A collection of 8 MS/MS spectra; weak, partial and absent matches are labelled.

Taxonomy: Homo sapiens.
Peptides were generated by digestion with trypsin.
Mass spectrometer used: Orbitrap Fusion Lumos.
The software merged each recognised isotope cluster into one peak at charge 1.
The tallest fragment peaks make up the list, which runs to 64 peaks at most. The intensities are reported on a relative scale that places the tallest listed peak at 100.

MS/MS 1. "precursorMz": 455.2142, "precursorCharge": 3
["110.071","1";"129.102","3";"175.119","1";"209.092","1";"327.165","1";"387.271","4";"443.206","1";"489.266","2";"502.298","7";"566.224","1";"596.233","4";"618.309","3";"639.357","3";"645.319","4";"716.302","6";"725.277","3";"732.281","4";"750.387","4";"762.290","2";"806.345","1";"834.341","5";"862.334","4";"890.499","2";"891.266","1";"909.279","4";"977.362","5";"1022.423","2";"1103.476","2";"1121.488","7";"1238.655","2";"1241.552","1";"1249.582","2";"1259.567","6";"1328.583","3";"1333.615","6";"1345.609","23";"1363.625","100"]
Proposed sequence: NKVSEEHDVLR with a calcium ion in place of two protons (+37.947 Da) (unlocalised)
Probability: 90%
Ion assignments:
- H immonium, 110.071
- y_1, 175.119
- y_3, 387.271
- y_4, 502.298
- b_5, 596.233
- y_5, 639.357
- b_6, 725.277
- y_6-H2O, 750.387
- a_7, 834.341
- b_7, 862.334
- b_8, 977.362
- y_8, 1022.423
- y_9-H2O, 1103.476
- y_9, 1121.488
- y_10, 1249.582
- precursor, 1363.625

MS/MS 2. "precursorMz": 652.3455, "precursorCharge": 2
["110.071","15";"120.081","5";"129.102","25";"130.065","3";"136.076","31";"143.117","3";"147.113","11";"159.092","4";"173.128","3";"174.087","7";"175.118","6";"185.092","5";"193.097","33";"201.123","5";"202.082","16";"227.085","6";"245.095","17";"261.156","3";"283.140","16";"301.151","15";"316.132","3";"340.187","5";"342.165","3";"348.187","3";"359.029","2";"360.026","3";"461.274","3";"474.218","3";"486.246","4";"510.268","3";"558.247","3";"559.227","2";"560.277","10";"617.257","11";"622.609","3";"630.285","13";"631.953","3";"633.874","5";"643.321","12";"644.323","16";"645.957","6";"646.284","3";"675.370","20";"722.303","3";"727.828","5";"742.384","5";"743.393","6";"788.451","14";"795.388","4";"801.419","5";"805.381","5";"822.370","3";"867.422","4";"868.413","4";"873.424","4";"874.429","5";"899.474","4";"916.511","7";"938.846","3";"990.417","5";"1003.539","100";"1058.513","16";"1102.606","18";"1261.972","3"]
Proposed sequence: NSVSQIS[Formyl]VLSGGK
Probability: 85%
Ion assignments:
- y_1-H2O, 129.102
- y_1, 147.113
- a_2, 174.087
- b_2, 202.082
- y_3, 261.156
- b_3-H2O, 283.140
- b_3, 301.151
- y_4, 348.187
- y_5, 461.274
- y_7, 675.370
- y_8, 788.451
- y_9-NH3, 899.474
- y_9, 916.511
- y_10, 1003.539
- y_11, 1102.606

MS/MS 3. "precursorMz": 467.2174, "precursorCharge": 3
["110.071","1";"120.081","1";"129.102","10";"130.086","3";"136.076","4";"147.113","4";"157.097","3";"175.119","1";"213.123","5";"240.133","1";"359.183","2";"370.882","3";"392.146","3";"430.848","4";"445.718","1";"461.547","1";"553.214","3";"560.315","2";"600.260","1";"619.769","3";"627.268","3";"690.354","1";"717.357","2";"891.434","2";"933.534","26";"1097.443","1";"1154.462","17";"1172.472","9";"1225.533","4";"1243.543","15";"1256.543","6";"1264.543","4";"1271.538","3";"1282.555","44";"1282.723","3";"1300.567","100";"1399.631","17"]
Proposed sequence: VGGTSDVEVNEKK plus a calcium ion in place of two protons (+37.947 Da), site not determined
Probability: 30%
Ion assignments:
- a_2, 129.102
- y_1-NH3, 130.086
- y_1, 147.113
- b_2, 157.097
- b_12 2+, 627.268
- y_11-H2O, 1225.533
- y_11, 1243.543
- y_12-H2O, 1282.555
- y_12, 1300.567
- precursor, 1399.631

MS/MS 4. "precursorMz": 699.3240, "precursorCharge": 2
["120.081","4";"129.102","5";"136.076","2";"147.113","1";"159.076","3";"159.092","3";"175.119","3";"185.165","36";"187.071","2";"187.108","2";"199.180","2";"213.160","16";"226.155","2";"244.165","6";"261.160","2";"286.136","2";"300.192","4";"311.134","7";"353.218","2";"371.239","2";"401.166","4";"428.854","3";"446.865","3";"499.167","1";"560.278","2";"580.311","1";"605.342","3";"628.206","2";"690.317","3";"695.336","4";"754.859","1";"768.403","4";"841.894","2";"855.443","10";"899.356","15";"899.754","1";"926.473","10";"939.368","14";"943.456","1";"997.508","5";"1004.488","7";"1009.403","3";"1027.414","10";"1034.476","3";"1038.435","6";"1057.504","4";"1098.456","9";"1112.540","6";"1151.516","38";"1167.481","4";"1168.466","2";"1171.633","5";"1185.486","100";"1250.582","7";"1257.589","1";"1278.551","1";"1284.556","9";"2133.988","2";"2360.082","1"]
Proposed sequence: IVSAQSLAEDDVE with a sodium ion in place of a proton (+21.982 Da); the site is not settled
Probability: 90%
Ion assignments:
- int SA, 159.076
- a_2, 185.165
- int VS, 187.108
- b_2, 213.160
- b_3, 300.192
- b_4-H2O, 353.218
- y_4, 499.167
- y_5, 628.206
- precursor-H2O 2+, 690.317
- y_8, 899.356
- y_9-H2O, 1009.403
- y_9, 1027.414
- y_10, 1098.456
- b_11, 1151.516
- y_11-H2O, 1167.481
- y_11-NH3, 1168.466
- y_11, 1185.486
- b_12, 1250.582
- y_12, 1284.556

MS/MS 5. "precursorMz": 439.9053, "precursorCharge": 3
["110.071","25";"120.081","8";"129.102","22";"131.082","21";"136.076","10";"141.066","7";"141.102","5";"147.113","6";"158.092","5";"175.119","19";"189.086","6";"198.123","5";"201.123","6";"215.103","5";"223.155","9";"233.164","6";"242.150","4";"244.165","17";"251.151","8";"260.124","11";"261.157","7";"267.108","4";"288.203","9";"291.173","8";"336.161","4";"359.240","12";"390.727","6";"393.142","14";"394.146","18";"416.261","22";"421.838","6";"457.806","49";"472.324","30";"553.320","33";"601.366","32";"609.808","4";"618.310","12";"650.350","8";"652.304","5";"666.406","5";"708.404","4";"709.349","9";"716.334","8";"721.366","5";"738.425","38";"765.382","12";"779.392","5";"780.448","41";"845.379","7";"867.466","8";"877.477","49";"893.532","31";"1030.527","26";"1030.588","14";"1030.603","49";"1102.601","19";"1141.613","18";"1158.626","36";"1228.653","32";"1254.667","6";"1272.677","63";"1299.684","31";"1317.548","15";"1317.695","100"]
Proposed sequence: [Carbamidomethyl]-TEHINIHQLR
Probability: 55%
Runners-up: TE[Carbamidomethyl]HINIHQLR, 10%; TEH[Carbamidomethyl]INIHQLR, 5%
Ion assignments for the leading candidate:
- H immonium, 110.071
- a_1, 131.082
- y_1-NH3, 158.092
- y_1, 175.119
- a_2, 260.124
- y_2, 288.203
- y_6 2+, 390.727
- y_3, 416.261
- y_4, 553.320
- b_5, 652.304
- y_5, 666.406
- b_6, 765.382
- y_6, 780.448
- y_7, 893.532
- y_8, 1030.588
- y_9-H2O, 1141.613
- precursor, 1317.695

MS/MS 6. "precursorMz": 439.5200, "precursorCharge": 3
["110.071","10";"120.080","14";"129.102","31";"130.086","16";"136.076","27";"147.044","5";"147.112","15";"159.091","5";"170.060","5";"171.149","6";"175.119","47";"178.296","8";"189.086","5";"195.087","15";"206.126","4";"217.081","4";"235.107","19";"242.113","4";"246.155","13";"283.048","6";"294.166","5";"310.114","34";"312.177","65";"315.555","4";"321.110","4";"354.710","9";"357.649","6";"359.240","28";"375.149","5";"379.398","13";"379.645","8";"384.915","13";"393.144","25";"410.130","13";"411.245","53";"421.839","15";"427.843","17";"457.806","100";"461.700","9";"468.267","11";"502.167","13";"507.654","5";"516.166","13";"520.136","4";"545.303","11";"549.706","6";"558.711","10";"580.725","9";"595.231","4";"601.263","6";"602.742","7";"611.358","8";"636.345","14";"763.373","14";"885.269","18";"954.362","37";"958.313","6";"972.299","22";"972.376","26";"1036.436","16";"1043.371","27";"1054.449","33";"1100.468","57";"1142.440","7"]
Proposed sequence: DTKEEMGELAR + a calcium ion in place of two protons (+37.947 Da) (site open)
Probability: 90%
Ion assignments:
- y_1, 175.119
- a_2, 189.086
- b_2, 217.081
- y_2, 246.155
- b_5 2+, 321.110
- y_3, 359.240
- y_5, 545.303
- y_10 2+, 601.263
- y_8-H2O, 954.362
- b_8, 958.313
- y_8, 972.376
- y_9, 1100.468
- b_10, 1142.440

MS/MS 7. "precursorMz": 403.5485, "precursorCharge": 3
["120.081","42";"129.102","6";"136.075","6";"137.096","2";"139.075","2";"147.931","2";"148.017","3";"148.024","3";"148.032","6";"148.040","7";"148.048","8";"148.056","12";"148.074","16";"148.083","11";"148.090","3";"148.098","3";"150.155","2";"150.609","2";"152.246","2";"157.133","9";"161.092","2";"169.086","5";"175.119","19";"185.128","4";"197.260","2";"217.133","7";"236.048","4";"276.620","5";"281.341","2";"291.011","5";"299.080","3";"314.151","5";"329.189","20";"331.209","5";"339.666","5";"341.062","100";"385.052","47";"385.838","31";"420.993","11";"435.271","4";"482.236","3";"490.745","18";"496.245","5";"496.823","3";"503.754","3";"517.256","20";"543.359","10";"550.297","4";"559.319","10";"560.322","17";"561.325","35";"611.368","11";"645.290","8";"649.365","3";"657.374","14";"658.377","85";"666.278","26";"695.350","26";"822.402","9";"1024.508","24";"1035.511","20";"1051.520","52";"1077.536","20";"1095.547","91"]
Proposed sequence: no peptide assigned

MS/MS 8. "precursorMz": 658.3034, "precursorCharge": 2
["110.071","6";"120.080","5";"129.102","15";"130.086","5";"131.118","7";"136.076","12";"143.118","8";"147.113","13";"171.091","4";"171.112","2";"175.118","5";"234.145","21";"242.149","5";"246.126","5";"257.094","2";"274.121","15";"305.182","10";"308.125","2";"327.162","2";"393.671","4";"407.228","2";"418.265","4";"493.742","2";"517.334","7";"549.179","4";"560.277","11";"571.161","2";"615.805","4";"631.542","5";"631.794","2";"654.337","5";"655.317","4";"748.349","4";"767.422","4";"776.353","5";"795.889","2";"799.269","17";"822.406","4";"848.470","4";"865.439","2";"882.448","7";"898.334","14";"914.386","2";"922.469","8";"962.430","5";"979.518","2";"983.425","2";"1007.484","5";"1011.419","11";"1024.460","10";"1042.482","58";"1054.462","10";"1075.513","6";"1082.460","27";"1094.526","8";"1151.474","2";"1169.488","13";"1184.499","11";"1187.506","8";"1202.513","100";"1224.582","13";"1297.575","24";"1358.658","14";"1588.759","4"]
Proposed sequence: IC[Carbamidomethyl]C[Carbamidomethyl]DLDVLASK, carrying a sodium ion in place of a proton (+21.982 Da) at an undetermined site
Probability: 90%
Ion assignments:
- y_1-H2O, 129.102
- y_1-NH3, 130.086
- y_1, 147.113
- y_2, 234.145
- a_2, 246.126
- b_2, 274.121
- y_3, 305.182
- y_4, 418.265
- y_5, 517.334
- b_4, 549.179
- y_6, 654.337
- y_7, 767.422
- b_6, 799.269
- y_8, 882.448
- b_7, 898.334
- a_8, 983.425
- b_8, 1011.419
- y_9-H2O, 1024.460
- y_9, 1042.482
- a_9, 1054.462
- b_9, 1082.460
- b_10-H2O, 1151.474
- b_10, 1169.488
- y_10-H2O, 1184.499
- y_10, 1202.513